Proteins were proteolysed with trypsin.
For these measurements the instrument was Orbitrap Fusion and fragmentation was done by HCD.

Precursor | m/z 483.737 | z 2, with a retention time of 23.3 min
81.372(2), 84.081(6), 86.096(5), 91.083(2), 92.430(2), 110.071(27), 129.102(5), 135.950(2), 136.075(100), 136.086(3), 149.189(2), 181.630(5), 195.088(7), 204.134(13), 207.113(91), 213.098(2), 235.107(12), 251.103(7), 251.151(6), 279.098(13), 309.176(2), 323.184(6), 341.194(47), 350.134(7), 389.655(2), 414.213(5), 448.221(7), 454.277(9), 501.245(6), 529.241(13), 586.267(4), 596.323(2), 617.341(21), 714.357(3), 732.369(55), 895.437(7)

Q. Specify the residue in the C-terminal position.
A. Lysine, i.e. K.

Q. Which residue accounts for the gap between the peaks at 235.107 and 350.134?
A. The two peaks differ by 115.027; this matches aspartate (D), residue mass 115.027.

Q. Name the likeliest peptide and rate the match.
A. AYDYIHGK
Confidence: 0.99

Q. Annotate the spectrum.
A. 84.081: immonium K-NH3; 86.096: immonium L/I; 110.071: immonium H; 129.102: y1-H2O; 136.075: immonium Y; 195.088: HG internal; 204.134: y2; 207.113: a2; 235.107: b2; 251.103: YD-CO internal; 251.151: IH internal; 279.098: YD internal; 309.176: y5++; 323.184: y3-H2O; 341.194: y3; 350.134: b3; 414.213: YIH internal; 448.221: y7++; 454.277: y4; 529.241: DYIH internal; 617.341: y5; 714.357: y6-H2O; 732.369: y6; 895.437: y7

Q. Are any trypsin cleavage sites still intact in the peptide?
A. Zero.